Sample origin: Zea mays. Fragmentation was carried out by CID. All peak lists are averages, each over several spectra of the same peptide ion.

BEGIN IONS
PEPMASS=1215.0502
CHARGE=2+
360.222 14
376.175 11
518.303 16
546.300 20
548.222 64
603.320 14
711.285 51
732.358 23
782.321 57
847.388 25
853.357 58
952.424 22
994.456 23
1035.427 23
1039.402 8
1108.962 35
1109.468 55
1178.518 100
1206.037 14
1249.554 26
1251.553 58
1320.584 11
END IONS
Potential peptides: {"LVFWGEDFDAAPEVAAYGDGDGK": 0.99}
Mods: none
Elemental formula: C111H153N25O37
Theoretical neutral mass: 2428.0859 Da
Share of listed intensity explained: 99%
Cleavages seen: 16 of 22
Order not fixed by the main ion series: L1-V2, P12-E13, G18-D19, G20-K23
Ions assigned: b3 (360.222) | y4 (376.175) | a4 (518.303) | b4 (546.300) | y6 (548.222) | b5 (603.320) | y7 (711.285) | b6 (732.358) | y8 (782.321) | b7 (847.388) | y9 (853.357) | y10 (952.424) | b8 (994.456) | y20++ (1035.427) | y21++ (1108.962) | y21++ M+1 (1109.468) | y12 (1178.518) | p-H2O++ (1206.037) | y13 (1249.554) | b11 (1251.553) | y14 (1320.584)